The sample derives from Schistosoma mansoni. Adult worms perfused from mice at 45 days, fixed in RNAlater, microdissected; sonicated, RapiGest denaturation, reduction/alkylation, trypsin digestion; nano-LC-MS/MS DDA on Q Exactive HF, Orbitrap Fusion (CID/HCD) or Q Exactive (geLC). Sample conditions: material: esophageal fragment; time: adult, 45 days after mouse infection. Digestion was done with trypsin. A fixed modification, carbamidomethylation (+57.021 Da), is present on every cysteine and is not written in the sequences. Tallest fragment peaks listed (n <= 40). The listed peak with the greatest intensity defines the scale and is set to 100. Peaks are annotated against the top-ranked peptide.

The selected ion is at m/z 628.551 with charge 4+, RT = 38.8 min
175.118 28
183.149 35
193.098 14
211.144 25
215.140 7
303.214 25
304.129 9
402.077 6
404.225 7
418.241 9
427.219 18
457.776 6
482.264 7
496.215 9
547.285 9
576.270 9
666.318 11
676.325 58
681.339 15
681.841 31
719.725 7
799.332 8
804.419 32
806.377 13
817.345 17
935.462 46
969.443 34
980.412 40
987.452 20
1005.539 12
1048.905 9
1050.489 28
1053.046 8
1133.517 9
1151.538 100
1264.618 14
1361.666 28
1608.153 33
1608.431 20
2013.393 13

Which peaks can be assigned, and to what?
y2 +RK = 303.21 | y3 +D = 418.24 | y4 +E = 547.29 | y5 +E = 676.33 | y6 +K = 804.42 | y7 +M = 935.46 | y8 +D = 1050.49 | y9 +T = 1151.54 | y9(2+) = 576.27 | y10 +L = 1264.62 | y11 +P = 1361.67 | y11(2+) = 681.34 | b7 = 666.32 | b10 +GTY = 987.45 | y9-H2O = 1133.52 | b9-H2O = 806.38 | b10-H2O = 969.44 | int(PL-CO) = 183.15 | int(PL) = 211.14 | int(LT) = 215.14 | int(PLTD) = 427.22

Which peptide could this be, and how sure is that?
GLTGEHAGTYYPLTDMKEEDRK
ID confidence: 0.99

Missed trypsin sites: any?
n = 2; after K17 and R21.

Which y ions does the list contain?
y2, y3, y4, y5, y6, y7, y8, y9, y10 and y11.

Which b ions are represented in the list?
b7 and b10.